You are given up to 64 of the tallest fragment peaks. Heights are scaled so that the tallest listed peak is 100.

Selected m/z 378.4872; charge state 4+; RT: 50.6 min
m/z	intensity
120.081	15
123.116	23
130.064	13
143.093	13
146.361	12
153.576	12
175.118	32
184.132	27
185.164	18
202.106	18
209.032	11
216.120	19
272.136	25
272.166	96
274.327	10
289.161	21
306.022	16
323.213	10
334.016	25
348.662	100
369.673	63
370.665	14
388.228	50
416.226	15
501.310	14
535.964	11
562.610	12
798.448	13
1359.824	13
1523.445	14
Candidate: IKKDELAVLLVNR (probable, 90%)
PTMs: none | Bond coverage: 4 of 12 | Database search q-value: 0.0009 | Order taken from the database: I1-L9
Matched peaks: 388.228 y3 | 175.118 y1 | 272.136 y2-NH3 | 289.161 y2 | 501.310 y4

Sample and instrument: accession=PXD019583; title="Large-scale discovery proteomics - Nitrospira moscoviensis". Taxon: Nitrospira moscoviensis. The sample: run type: fraction series; strain: M-1; genome: NZ_CP011801.1; material: cells; medium: NOB mineral salts medium with nitrite; setting: membrane bioreactor, steady state; extract: soluble protein fraction, high pH reversed-phase fractionated; fraction: high pH fraction 8. For digestion, trypsin was used. Measurements were performed with Q Exactive as the instrument.